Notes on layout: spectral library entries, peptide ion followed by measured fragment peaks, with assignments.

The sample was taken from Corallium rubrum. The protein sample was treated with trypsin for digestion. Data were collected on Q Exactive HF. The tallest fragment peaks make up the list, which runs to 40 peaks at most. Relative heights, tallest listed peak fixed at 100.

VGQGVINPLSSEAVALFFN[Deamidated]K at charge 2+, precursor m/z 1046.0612
120.082 (28) Imm-F
129.103 (30) a2
147.113 (21) y1
157.098 (24) b2
186.088 (34) internal GQ
211.145 (18) internal PL
228.135 (22) internal IN
243.110 (22) internal GQG
256.166 (10)
262.141 (11) y2
270.183 (26) internal GVI
285.158 (43) b3
297.157 (22)
314.184 (30) a4
325.152 (16) b4-NH3
339.206 (20)
342.178 (63) b4
367.201 (9)
396.226 (37)
409.211 (31) y3
410.243 (19)
413.254 (47) a5
424.220 (31) b5-NH3
441.246 (43) b5
509.311 (11)
556.280 (37) y4
651.353 (19) b7-NH3
652.345 (10) y5-NH3
668.376 (18) b7
669.366 (30) y5
740.404 (45) y6
868.479 (10)
911.503 (9)
1126.580 (31) y10
1213.634 (34) y11
1423.759 (100) y13
1537.806 (39) y14
1538.785 (23)
1650.878 (20) y15
1651.885 (24) y15 iso1
Assignment confidence: 99%